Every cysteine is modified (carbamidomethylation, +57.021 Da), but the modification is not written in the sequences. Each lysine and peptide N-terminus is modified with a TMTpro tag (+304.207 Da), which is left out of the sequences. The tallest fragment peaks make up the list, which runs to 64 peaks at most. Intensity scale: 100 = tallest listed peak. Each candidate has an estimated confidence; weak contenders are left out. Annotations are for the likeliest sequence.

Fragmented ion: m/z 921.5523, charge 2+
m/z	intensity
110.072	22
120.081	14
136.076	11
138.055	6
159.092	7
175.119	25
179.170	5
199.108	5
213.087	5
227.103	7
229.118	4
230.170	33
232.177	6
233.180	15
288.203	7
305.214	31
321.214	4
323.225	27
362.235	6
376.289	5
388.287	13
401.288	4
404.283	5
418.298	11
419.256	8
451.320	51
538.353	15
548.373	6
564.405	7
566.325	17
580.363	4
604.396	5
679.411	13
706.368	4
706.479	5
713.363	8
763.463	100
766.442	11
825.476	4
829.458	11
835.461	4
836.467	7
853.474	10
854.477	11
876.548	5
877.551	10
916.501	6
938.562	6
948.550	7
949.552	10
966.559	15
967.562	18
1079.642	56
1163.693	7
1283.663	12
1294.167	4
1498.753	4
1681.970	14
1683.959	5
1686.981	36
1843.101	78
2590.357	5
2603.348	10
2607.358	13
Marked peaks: 451.320 is y(1) +K; 538.353 is y(2) +S; 763.463 is y(4) +PQ; 876.548 is y(5) +L; 1163.693 is y(8) +SSL; 362.235 is b(1) +G; 419.256 is b(2) +G; 566.325 is b(3) +F; 679.411 is b(4) +L; 766.442 is b(5) +S; 853.474 is b(6) +S; 966.559 is b(7) +L; 1079.642 is b(8) +L; 835.461 is b(6)-H2O; 948.550 is b(7)-H2O; 825.476 is a(6); 938.562 is a(7); 120.081 is Imm-F; 305.214 is intact tag; 967.562 is b(7) isotope
Assignment: GGFLSSLLPQSK
Match confidence: 0.99
Bond coverage: 10 of 11
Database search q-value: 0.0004
Source protein: WD repeat-containing protein 91 (LOC103051897, A0A9F2WBP4)
Observed mass: 1841.090 Da
Order taken from the database: P9-Q10

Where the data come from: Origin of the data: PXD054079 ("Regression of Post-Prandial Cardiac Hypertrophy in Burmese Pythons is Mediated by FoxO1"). Sample source (organism): Python bivittatus. Experimental condition: material: heart ventricle tissue; mixed: pooled feeding timepoints (TMT multiplex). The protease here was trypsin. MS/MS acquired on Q Exactive HF-X. The software merged each recognised isotope cluster into one peak at charge 1.